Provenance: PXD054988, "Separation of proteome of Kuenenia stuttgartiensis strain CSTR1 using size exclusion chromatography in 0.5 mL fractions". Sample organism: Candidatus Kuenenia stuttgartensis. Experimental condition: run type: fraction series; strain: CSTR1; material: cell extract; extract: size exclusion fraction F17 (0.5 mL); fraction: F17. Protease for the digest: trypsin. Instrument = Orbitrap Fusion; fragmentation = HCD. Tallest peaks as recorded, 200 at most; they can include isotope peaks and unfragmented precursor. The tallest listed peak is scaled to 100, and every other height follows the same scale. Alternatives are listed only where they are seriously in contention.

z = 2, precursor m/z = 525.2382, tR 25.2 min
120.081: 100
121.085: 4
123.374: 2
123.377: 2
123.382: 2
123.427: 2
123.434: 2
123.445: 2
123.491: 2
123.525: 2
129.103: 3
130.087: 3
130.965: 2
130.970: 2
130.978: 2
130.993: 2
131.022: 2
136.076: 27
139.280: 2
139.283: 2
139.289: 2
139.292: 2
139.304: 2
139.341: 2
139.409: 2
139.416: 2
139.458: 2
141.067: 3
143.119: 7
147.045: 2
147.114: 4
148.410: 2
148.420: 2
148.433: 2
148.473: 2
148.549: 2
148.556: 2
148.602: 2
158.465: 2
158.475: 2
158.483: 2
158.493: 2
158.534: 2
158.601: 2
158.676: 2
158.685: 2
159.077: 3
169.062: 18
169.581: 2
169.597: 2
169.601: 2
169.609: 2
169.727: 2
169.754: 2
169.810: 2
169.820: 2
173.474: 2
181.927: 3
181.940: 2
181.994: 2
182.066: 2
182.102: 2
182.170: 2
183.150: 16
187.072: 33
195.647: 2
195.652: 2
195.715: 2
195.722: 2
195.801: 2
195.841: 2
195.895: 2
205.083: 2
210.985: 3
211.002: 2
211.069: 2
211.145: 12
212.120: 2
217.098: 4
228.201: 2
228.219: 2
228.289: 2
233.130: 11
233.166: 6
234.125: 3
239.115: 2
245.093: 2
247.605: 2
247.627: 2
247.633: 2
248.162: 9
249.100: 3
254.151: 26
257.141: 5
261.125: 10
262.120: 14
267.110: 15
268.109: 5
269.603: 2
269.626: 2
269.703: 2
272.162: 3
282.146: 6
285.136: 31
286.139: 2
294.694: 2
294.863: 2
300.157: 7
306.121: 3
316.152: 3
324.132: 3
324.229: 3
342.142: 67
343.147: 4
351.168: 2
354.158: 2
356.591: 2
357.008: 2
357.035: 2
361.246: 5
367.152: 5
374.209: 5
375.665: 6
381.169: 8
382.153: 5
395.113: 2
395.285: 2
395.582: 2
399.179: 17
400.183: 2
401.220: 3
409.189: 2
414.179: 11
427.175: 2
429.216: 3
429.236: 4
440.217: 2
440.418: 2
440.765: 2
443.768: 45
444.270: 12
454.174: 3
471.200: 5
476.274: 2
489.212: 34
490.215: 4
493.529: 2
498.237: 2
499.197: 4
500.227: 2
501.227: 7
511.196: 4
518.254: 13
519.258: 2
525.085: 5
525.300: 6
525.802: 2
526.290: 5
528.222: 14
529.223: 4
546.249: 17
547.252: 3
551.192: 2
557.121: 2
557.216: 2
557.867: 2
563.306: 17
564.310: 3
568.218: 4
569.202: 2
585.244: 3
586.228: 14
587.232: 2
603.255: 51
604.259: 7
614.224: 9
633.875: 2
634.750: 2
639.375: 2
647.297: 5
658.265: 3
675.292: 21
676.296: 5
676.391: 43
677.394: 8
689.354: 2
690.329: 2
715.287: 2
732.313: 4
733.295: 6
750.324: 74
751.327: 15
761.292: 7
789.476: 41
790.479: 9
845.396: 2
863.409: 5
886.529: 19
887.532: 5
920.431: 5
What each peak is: y2 +EG at 205.083; y3 +H at 342.142; y4 +F at 489.212; y5 +N at 603.255; y6 +F at 750.324; y6++ at 375.665; y7 +I at 863.409; y8 +G at 920.431; b2 +EG at 187.072; b3 +I at 300.157; b7 at 845.396; y3-H2O at 324.132; y4-H2O at 471.200; y5-H2O at 585.244; y5-NH3 at 586.228; y6-H2O at 732.313; y6-NH3 at 733.295; y6-NH3++ at 367.152; b2-H2O at 169.062; b3-H2O at 282.146; b4-H2O at 429.216; b6-H2O at 690.329; a2 at 159.077; a3 at 272.162; internal-FN-CO at 234.125; internal-HE-CO at 239.115; internal-HE-H2O at 249.100; internal-FH-CO at 257.141; internal-FN at 262.120; internal-HE at 267.110; internal-FH at 285.136; internal-NFH at 399.179; internal-FNF at 409.189; internal-FHE at 414.179; internal-NFHE at 528.222; internal-FNFH at 546.249; immonium F at 120.081; immonium F M+1 at 121.085; internal-FH M+1 at 286.139; y3 M+1 at 343.147; internal-NFH M+1 at 400.183; y4 M+1 at 490.215; internal-NFHE M+1 at 529.223; internal-FNFH M+1 at 547.252; y5-NH3 M+1 at 587.232; y5 M+1 at 604.259; y6 M+1 at 751.327
Proposed sequence: EGIFNFHEG
Reliability: 99%
Mods: none
Calculated monoisotopic mass: 1048.4614 Da
Matched intensity: 48%
Bonds covered: 7 of 8
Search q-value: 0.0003
Species: Kuenenia stuttgartiensis
Termini: one end was not made by the enzyme
Order not fixed by the main ion series: E8-G9